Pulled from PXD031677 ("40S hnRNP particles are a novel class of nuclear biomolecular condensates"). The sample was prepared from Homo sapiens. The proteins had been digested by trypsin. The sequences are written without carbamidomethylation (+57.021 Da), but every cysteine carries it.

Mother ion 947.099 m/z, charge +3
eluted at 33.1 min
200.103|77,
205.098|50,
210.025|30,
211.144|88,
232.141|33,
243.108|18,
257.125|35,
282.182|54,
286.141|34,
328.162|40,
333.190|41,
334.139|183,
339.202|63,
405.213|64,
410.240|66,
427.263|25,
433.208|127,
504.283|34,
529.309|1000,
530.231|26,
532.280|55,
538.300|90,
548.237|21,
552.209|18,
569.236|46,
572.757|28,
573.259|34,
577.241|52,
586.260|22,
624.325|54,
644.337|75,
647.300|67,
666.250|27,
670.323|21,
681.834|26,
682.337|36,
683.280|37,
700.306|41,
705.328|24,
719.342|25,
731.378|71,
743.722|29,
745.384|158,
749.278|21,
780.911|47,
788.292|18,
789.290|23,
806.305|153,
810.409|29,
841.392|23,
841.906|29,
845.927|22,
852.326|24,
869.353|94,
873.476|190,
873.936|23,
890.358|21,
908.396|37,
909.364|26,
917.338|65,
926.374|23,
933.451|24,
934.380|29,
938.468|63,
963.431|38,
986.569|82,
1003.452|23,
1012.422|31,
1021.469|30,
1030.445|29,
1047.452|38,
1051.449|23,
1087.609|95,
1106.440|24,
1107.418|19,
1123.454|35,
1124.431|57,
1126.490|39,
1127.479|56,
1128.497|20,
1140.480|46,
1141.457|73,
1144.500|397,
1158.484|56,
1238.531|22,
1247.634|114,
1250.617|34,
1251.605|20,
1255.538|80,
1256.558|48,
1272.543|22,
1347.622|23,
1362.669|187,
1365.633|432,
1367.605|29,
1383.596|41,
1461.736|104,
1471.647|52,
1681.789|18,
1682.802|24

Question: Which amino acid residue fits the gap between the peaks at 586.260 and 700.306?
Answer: The interval measures 114.046 and matches asparagine (N), residue mass 114.043.

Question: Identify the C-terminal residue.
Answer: Tyrosine, symbol Y.

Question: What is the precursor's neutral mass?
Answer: Using (m/z − 1.00728) × 3, the mass is 2838.275 Da.

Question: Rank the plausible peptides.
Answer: QTNNQNWGSQPIAQQPLQGGDHSGNY (99%)

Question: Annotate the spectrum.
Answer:
* 577.24 = y5
* 749.28 = y7
* 806.31 = y8
* 934.38 = y9
* 1047.45 = y10
* 1144.50 = y11
* 572.76 = y11++
* 1272.54 = y12
* 1471.65 = y14
* 1681.79 = y16
* 841.39 = y16++
* 586.26 = b5
* 700.31 = b6
* 1030.45 = b9
* 1158.48 = b10
* 1255.54 = b11
* 788.29 = y8-H2O
* 789.29 = y8-NH3
* 917.34 = y9-NH3
* 1126.49 = y11-H2O
* 1127.48 = y11-NH3
* 1383.60 = y13-NH3
* 1347.62 = y25-NH3++
* 569.24 = b5-NH3
* 683.28 = b6-NH3
* 869.35 = b7-NH3
* 926.37 = b8-NH3
* 1012.42 = b9-H2O
* 1140.48 = b10-H2O
* 1141.46 = b10-NH3
* 1238.53 = b11-NH3
* 243.11 = QGG internal
* 282.18 = PIA internal
* 328.16 = AQQ internal
* 339.20 = QPI internal
* 410.24 = QPIA internal
* 538.30 = PIAQQ internal
* 573.26 = y11++ isotope
* 1682.80 = y16 isotope

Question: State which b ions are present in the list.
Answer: b5, b6, b9, b10 and b11.